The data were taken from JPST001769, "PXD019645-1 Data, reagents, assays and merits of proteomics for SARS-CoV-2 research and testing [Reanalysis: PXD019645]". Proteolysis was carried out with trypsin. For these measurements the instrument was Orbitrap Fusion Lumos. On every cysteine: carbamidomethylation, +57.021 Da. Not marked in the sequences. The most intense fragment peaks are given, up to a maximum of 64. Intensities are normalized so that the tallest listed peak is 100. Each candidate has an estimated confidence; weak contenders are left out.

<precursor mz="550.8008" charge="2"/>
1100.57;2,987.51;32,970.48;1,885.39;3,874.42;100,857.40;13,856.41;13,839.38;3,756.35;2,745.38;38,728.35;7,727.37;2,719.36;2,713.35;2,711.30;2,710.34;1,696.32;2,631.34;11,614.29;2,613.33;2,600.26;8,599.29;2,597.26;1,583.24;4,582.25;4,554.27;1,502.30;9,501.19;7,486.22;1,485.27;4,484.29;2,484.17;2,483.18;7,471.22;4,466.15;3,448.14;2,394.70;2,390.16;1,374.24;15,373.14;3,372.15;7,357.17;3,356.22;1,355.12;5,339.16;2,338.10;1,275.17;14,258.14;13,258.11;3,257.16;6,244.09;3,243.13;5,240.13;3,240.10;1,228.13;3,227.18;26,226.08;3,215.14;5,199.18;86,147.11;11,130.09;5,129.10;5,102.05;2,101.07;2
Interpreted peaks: 147.11: y1 +K, 275.17: y2 +Q, 374.24: y3 +V, 502.30: y4 +Q, 631.34: y5 +E, 745.38: y6 +N, 874.42: y7 +E, 987.51: y8 +L, 227.18: b2 +LL, 356.22: b3 +E, 727.37: b6 +NEQ, 129.10: y1-H2O, 130.09: y1-NH3, 257.16: y2-H2O, 258.14: y2-NH3, 484.29: y4-H2O, 485.27: y4-NH3, 613.33: y5-H2O, 728.35: y6-NH3, 856.41: y7-H2O, 857.40: y7-NH3, 970.48: y8-NH3, 710.34: b6-NH3, 199.18: a2, 215.14: internal LE-CO, 226.08: internal EN-H2O, 228.13: internal QV, 240.10: internal EQ-H2O, 243.13: internal LE, 244.09: internal EN, 258.11: internal EQ, 355.12: internal ENE-H2O, 357.17: internal LEN, 372.15: internal NEQ, 373.14: internal ENE, 471.22: internal NEQV, 486.22: internal LENE, 501.19: internal ENEQ, 101.07: immonium Q, 102.05: immonium E
Likeliest peptide: LLENEQVQK
Chance of being right: 0.99
Modified residues: none
Theoretical neutral mass: 1099.5873 Da
Error: -0.3 ppm
Matched intensity: 88%
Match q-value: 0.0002
Precursor neutral mass: 1099.587 Da
Residues the ladder does not order: none